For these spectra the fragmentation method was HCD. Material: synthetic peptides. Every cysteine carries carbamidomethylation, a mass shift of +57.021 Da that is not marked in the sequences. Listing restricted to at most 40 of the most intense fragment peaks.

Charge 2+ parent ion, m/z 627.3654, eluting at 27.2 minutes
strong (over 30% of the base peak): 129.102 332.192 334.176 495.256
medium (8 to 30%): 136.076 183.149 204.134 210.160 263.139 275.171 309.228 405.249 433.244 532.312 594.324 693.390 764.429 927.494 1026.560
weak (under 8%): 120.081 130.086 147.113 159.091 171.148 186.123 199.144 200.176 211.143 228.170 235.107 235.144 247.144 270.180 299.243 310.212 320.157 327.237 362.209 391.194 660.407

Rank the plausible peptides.
KVVYAVVYGAGK (confidence 0.99)

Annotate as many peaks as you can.
y1-H2O	129.10
y1-NH3	130.09
Y immonium	136.08
y1	147.11
int. VV-CO	171.15
y2-H2O	186.12
int. VV	199.14
a2	200.18
y2	204.13
b2-H2O	210.16
b2-NH3	211.14
b2	228.17
int. YA	235.11
int. VY-CO	235.14
int. VY	263.14
int. AVV	270.18
y3	275.17
a3	299.24
b3-H2O	309.23
b3-NH3	310.21
int. VYG	320.16
b3	327.24
y4	332.19
int. VYA	334.18
int. VVY	362.21
int. VYGA	391.19
int. VVYA	433.24
y5	495.26
y6	594.32
b6	660.41
y7	693.39
y8	764.43
y9	927.49
y10	1026.56

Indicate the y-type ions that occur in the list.
y1, y2, y3, y4, y5, y6, y7, y8, y9 and y10.

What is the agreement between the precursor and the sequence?
Calculated m/z: 627.3663; error: -1.4 ppm.